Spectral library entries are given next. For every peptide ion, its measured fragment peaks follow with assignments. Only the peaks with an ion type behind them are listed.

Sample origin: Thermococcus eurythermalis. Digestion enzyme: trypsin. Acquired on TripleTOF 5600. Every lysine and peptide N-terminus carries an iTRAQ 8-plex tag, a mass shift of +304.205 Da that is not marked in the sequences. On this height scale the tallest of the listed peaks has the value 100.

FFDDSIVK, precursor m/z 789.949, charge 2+
424.284	15	a1+
451.312	15	y1+
452.275	29	b1+
550.383	17	y2+
571.367	6	a2+
599.351	14	b2+
714.372	24	b3+
750.502	14	y4+
829.394	26	b4+
898.427	15	b5-H2O+
916.424	22	b5+
1011.512	15	b6-H2O+
1029.499	14	b6+
1127.605	19	y7+
1128.548	7	b7+
1578.866	100	precursor+
Conf.: secure

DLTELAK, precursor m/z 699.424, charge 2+
420.240	41	b1+
451.317	15	y1+
522.356	16	y2+
533.325	8	b2+
616.354	7	b3-H2O+
634.379	13	b3+
635.455	9	y3+
735.417	10	a4+
763.409	26	b4+
865.499	7	y5+
876.490	10	b5+
947.555	7	b6+
978.603	8	y6+
1397.853	100	precursor+
Conf.: secure

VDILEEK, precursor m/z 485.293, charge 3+
102.055	4	Imm-E
201.121	2	int DI-CO
215.134	4	int LE-CO
229.117	2	int DI
243.135	2	int LE
305.214	6	tag ion
376.288	2	a1+
404.281	16	b1+
451.310	13	y1+
519.305	100	b2+
562.346	6	y2-H2O+
580.362	8	y2+
604.400	3	a3+
632.390	29	b3+
691.386	3	y3-H2O+
709.405	5	y3+
745.462	5	b4+
Conf.: secure